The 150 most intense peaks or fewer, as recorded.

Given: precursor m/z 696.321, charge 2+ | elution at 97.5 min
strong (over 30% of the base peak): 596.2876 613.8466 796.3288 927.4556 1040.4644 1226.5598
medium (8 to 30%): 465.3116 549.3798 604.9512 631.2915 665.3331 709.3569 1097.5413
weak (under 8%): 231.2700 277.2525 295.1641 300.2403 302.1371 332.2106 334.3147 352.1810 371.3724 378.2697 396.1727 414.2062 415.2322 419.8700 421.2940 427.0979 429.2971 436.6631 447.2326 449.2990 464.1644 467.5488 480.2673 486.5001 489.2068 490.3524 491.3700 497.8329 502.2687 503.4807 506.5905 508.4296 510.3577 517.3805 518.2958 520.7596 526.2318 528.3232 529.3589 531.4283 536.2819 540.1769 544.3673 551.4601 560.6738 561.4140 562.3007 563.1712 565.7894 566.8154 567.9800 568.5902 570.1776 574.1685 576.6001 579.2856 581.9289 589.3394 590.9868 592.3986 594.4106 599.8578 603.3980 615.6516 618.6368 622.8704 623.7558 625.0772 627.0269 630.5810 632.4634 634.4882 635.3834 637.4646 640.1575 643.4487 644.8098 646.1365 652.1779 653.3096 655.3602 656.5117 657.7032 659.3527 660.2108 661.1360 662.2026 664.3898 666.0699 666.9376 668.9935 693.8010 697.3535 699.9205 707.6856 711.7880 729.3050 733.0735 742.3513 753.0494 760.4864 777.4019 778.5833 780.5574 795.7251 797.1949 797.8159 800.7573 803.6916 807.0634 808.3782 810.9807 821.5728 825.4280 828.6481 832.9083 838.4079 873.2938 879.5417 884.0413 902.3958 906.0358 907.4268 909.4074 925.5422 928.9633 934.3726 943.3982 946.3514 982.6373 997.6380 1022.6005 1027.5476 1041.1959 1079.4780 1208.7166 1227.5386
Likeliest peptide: FPGFFSPM[+15.9949]LGEF
Confidence: 90%
Not ruled out: n/a
Mods: oxidation on M8
Formula: C69H90N12O17S
Monoisotopic mass: 1390.6268 Da
Protein's organism: Homo sapiens
Peak identities: {"796.33": "y7+", "943.40": "y8+", "302.14": "b3+", "596.29": "b5+", "1040.46": "b9+", "1097.54": "b10+", "1226.56": "b11+", "447.23": "y4-H2O+", "665.33": "b6-H2O+", "909.41": "b8-H2O+", "1079.48": "b10-H2O+"}

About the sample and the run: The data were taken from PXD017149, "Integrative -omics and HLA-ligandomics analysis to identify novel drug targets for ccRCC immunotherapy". Organism: Homo sapiens. Experimental condition: material: tumor tissue; clinical group: clear cell renal cell carcinoma; extract: HLA class II peptides (Tü39 and L243 immunoprecipitation). Enzyme: none (no digestion step). Which instrument and fragmentation? LTQ Orbitrap and CID.